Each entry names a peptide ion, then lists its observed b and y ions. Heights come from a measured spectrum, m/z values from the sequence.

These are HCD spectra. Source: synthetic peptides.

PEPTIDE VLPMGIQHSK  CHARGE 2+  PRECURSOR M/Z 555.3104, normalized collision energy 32
147.113	3	y(1)
213.160	10	b(2)
234.145	4	y(2)
310.213	1	b(3)
371.204	7	y(3)
400.708	4	y(7)++
449.234	100	y(8)++
499.262	4	y(4)
505.776	4	y(9)++
612.346	1	y(5)
669.368	33	y(6)
800.408	18	y(7)
897.461	43	y(8)

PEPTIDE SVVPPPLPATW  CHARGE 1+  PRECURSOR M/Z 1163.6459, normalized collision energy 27
187.108	1	b(2)
286.176	1	b(3)
306.145	1	y(2)
383.229	1	b(4)
474.235	6	y(4)
480.282	2	b(5)
577.334	1	b(6)
587.319	1	y(5)
684.372	4	y(6)
690.419	5	b(7)
781.424	13	y(7)
787.471	1	b(8)
858.508	1	b(9)
878.477	100	y(8)
959.556	1	b(10)
977.545	4	y(9)

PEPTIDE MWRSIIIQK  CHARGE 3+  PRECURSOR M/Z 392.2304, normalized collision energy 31
147.113	67	y(1)
194.631	2	y(3)++
237.618	3	b(3)++
251.173	2	y(4)++
275.171	46	y(2)
281.134	7	b(4)++
318.127	3	b(2)
337.676	2	b(5)++
388.255	57	y(3)
429.282	21	y(7)++
474.228	16	b(3)
501.340	33	y(4)
522.322	100	y(8)++
561.260	38	b(4)
674.344	53	b(5)
701.456	4	y(6)
787.428	25	b(6)
900.512	6	b(7)

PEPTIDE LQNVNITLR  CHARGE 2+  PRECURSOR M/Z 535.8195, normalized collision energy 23
175.119	3	y(1)
242.150	61	b(2)
288.203	3	y(2)
356.193	14	b(3)
358.227	1	y(6)++
389.251	15	y(3)
415.248	1	y(7)++
455.261	9	b(4)
479.277	18	y(8)++
502.335	7	y(4)
569.304	2	b(5)
616.378	33	y(5)
682.388	3	b(6)
715.446	16	y(6)
783.436	1	b(7)
829.489	100	y(7)
896.520	1	b(8)
957.548	3	y(8)

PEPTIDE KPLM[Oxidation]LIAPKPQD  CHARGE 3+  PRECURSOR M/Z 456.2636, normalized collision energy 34
134.045	7	y(1)
226.155	19	b(2)
243.641	14	b(4)++
262.103	6	y(2)
292.656	20	y(5)++
300.183	3	b(5)++
328.174	2	y(6)++
339.239	11	b(3)
356.725	1	b(6)++
359.156	100	y(3)
392.243	1	b(7)++
441.258	1	y(8)++
486.274	30	b(4)
487.251	14	y(4)
553.344	1	b(10)++
584.304	31	y(5)
599.359	46	b(5)
655.341	24	y(6)
712.443	8	b(6)
768.425	1	y(7)
783.480	2	b(7)
881.509	1	y(8)

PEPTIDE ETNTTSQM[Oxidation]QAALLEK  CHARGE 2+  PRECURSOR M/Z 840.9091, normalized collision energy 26
147.113	16	y(1)
231.098	7	b(2)
276.155	40	y(2)
345.140	7	b(3)
389.239	52	y(3)
446.188	16	b(4)
502.324	41	y(4)
547.236	5	b(5)
567.795	4	y(10)++
573.361	29	y(5)
618.319	7	y(11)++
644.398	24	y(6)
668.842	7	y(12)++
725.864	11	y(13)++
772.456	20	y(7)
909.362	3	b(8)
919.492	34	y(8)
1047.550	26	y(9)
1108.458	3	b(10)
1134.582	100	y(10)
1179.495	4	b(11)
1235.630	60	y(11)
1292.579	5	b(12)
1336.678	19	y(12)
1405.663	4	b(13)
1450.721	7	y(13)
1534.705	3	b(14)

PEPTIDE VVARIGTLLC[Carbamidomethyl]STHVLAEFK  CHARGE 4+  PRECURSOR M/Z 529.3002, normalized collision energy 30
147.113	11	y(1)
199.144	11	b(2)
270.181	1	b(3)
270.187	1	b(5)++
294.181	25	y(2)
397.866	1	y(10)+++
422.240	6	y(7)++
423.224	2	y(3)
435.560	1	y(11)+++
472.764	3	y(8)++
473.255	2	y(12)+++
494.261	5	y(4)
516.280	4	y(9)++
596.295	17	y(10)++
596.388	1	b(6)
607.345	9	y(5)
615.673	2	y(16)+++
639.352	100	y(17)+++
652.837	13	y(11)++
672.375	55	y(18)+++
697.436	7	b(7)
704.890	4	b(13)++
706.413	7	y(6)
788.414	2	y(14)++
810.520	6	b(8)
843.472	6	y(7)
846.485	2	b(16)++
923.604	1	b(9)
944.520	2	y(8)
1031.552	4	y(9)
1191.583	1	y(10)

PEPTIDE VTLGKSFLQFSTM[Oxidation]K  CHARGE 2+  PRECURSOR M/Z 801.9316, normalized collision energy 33
147.113	35	y(1)
201.123	94	b(2)
294.148	61	y(2)
371.229	27	b(4)
395.196	40	y(3)
482.228	55	y(4)
487.787	3	b(9)++
499.324	20	b(5)
561.321	5	b(10)++
586.356	30	b(6)
616.821	24	y(10)++
629.296	57	y(5)
645.332	54	y(11)++
701.874	55	y(12)++
733.424	16	b(7)
752.397	59	y(13)++
757.355	37	y(6)
846.508	22	b(8)
870.439	38	y(7)
974.567	26	b(9)
1017.507	41	y(8)
1104.539	100	y(9)
1121.635	11	b(10)
1208.667	11	b(11)
1232.634	20	y(10)
1289.656	44	y(11)
1402.740	17	y(12)

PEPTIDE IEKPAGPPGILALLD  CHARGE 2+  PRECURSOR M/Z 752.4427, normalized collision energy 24
134.045	1	y(1)
243.134	15	b(2)
247.129	56	y(2)
360.213	19	y(3)
371.229	18	b(3)
431.250	10	y(4)
480.779	5	b(10)++
537.321	17	b(11)++
539.319	9	b(5)
544.334	8	y(5)
572.840	74	b(12)++
596.340	16	b(6)
629.382	100	b(13)++
631.379	8	y(13)++
685.924	55	b(14)++
693.393	5	b(7)
695.901	3	y(14)++
790.446	2	b(8)
811.492	3	y(8)
847.467	5	b(9)
908.545	11	y(9)
960.551	16	b(10)
965.567	5	y(10)
1073.635	19	b(11)
1133.656	27	y(12)
1144.672	41	b(12)
1257.757	41	b(13)
1261.751	6	y(13)
1390.794	1	y(14)

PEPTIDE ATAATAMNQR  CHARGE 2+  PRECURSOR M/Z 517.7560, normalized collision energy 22
173.092	32	b(2)
175.119	4	y(1)
244.129	24	b(3)
303.178	5	y(2)
315.166	40	b(4)
360.677	11	y(6)++
396.195	7	y(7)++
416.214	19	b(5)
417.220	23	y(3)
431.714	29	y(8)++
482.237	10	y(9)++
487.251	13	b(6)
548.261	52	y(4)
618.292	5	b(7)
619.298	72	y(5)
720.346	100	y(6)
732.334	2	b(8)
791.383	45	y(7)
860.393	1	b(9)
862.420	52	y(8)

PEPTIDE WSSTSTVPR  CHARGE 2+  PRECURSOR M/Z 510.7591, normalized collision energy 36
175.119	13	y(1)
272.172	45	y(2)
274.119	10	b(2)
371.240	15	y(3)
472.288	29	y(4)
559.320	50	y(5)
660.367	35	y(6)
747.400	92	y(7)
834.432	100	y(8)

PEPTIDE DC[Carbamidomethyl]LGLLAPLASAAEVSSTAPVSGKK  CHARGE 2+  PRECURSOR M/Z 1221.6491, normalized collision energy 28
276.065	5	b(2)
389.149	5	b(3)
419.261	4	y(4)
446.170	23	b(4)
559.254	28	b(5)
615.382	21	y(6)
672.339	31	b(6)
686.420	6	y(7)
743.376	43	b(7)
850.465	29	y(18)++
885.983	21	y(19)++
942.525	13	y(20)++
961.531	14	y(10)
999.068	5	y(21)++
1024.550	6	b(10)
1027.578	14	y(22)++
1060.600	10	y(11)
1084.120	8	y(23)++
1164.136	9	y(24)++
1260.679	11	y(13)
1331.717	9	y(14)
1418.749	21	y(15)
1489.786	7	y(16)
1699.922	100	y(18)
1770.960	30	y(19)